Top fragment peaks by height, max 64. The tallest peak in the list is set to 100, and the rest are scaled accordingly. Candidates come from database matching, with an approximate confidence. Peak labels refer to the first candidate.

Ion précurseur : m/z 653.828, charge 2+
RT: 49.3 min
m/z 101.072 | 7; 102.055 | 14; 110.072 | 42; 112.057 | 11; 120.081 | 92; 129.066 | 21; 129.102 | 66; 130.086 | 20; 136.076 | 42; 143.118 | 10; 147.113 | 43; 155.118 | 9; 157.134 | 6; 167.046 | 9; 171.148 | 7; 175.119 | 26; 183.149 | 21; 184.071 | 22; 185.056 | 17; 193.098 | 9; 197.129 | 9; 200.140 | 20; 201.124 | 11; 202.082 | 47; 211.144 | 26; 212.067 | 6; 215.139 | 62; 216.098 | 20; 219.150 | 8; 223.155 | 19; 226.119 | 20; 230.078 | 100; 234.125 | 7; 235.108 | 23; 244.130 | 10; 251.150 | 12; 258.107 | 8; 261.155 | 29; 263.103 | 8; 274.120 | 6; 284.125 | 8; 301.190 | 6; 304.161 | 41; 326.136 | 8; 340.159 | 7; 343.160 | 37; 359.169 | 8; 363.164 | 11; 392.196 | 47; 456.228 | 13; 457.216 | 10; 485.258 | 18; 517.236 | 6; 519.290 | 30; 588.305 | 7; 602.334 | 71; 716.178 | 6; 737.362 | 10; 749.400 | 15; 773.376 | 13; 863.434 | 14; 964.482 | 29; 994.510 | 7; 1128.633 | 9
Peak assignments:
mz,ion
120.081,imm F
129.102,y1-H2O
130.086,y1-NH3
147.113,y1
183.149,int(PL-CO)
197.129,int(IT-H2O)
202.082,a2
211.144,int(PL)
212.067,b2-H2O
215.139,int(IT)
216.098,int(TN)
230.078,b2
244.130,y2-NH3
261.155,y2
326.136,b3-NH3
343.160,b3
359.169,int(NFP)
363.164,int(TNF)
392.196,y3
456.228,int(PLMN)
602.334,y5
749.400,y6
863.434,y7
964.482,y8
Matches: {"NDITNFPLMNK": "99%"}
Monoisotopic mass: 1305.6387 Da
Matched intensity: 58%
Bonds covered: 8 of 10
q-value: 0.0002
Source protein: M18 family aminopeptidase (TPE_0818, S6A870)
Residues: 328-338
Measured neutral mass: 1305.641 Da
Order not shown by the fragments: N1-D2, P7-L8

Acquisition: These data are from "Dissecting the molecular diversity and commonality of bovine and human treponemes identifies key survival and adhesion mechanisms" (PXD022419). Cell pellets lysed in SDS/DTT with heating and sonication, FASP digestion with trypsin, desalted; nanoLC on a 50 cm C18 column with a 90 min gradient; Q Exactive data-dependent top-10 HCD. Conditions of this sample: organism: Treponema pedis; material: cell pellet. Cleavage enzyme: trypsin. Measurements were performed with Q Exactive as the instrument.